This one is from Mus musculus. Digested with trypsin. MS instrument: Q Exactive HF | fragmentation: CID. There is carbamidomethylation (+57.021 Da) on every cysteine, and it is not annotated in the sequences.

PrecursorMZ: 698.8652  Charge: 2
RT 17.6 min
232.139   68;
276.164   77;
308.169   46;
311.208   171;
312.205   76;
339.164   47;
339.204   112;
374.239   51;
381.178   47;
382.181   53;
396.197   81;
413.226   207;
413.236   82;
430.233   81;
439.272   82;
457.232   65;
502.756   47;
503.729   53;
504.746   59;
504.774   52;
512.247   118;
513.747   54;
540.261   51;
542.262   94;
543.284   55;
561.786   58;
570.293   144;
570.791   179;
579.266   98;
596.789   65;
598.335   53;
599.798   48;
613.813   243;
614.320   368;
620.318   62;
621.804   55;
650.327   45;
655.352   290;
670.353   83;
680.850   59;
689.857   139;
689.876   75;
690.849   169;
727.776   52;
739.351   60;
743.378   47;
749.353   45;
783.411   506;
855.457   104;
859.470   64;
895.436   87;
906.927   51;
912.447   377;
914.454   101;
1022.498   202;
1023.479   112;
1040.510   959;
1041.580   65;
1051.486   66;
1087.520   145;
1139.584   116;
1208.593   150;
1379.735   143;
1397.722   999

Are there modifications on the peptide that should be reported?
Negative.

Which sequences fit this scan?
GLSVQEQLEHTR
Confidence: firm

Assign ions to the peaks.
276.164 → y2
413.226 → y3
542.262 → y4
655.352 → y5
783.411 → y6
912.447 → y7
1040.510 → y8
1139.584 → y9
570.293 → y9++
613.813 → y10++
670.353 → y11++
614.320 → b6
855.457 → b8
396.197 → y3-NH3
895.436 → y7-NH3
1022.498 → y8-H2O
1023.479 → y8-NH3
512.247 → y8-NH3++
561.786 → y9-NH3++
1208.593 → y10-H2O
339.204 → b4-H2O
689.857 → p-H2O++
570.791 → y9++ iso1

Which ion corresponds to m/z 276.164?
It is y2 at m/z 276.164: the last 2 residues (TR), charge 1+.

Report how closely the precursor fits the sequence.
Since the calculated m/z is 698.8626, the error works out to +3.7 ppm.

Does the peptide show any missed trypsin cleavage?
None.